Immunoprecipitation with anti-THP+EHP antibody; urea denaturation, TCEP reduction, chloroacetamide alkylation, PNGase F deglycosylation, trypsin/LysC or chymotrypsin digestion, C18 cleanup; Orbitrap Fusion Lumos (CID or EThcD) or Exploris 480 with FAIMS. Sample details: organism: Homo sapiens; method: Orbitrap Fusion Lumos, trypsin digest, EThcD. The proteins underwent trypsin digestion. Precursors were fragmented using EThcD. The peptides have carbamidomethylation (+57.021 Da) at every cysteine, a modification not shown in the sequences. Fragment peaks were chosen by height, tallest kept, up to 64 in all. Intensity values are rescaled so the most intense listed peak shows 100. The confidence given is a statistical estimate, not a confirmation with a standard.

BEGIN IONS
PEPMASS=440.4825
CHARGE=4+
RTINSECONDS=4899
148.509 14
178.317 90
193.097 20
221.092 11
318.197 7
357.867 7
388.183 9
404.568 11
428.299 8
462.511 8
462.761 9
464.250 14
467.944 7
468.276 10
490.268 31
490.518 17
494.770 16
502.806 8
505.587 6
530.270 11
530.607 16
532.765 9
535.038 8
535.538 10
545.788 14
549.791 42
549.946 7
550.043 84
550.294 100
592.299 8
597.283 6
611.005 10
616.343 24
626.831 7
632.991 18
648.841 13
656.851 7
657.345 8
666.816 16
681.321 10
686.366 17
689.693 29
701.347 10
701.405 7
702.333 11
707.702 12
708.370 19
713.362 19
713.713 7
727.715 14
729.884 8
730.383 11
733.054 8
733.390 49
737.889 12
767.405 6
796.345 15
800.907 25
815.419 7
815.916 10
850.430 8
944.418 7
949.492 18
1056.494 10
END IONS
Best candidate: VAFELKEDDMHAILK
How sure: 0.90
PTMs: none | Molecular formula: C79H127N19O24S
Peak labels:
428.299: z4+
464.250: c4+
530.270: y13+++
530.607: y13+++ M+1
532.765: c9++
592.299: z10++
648.841: z11++
656.851: y11++
666.816: c11++
702.333: c12++
713.362: z12++
815.419: c14++
815.916: c14++ M+1
949.492: c8+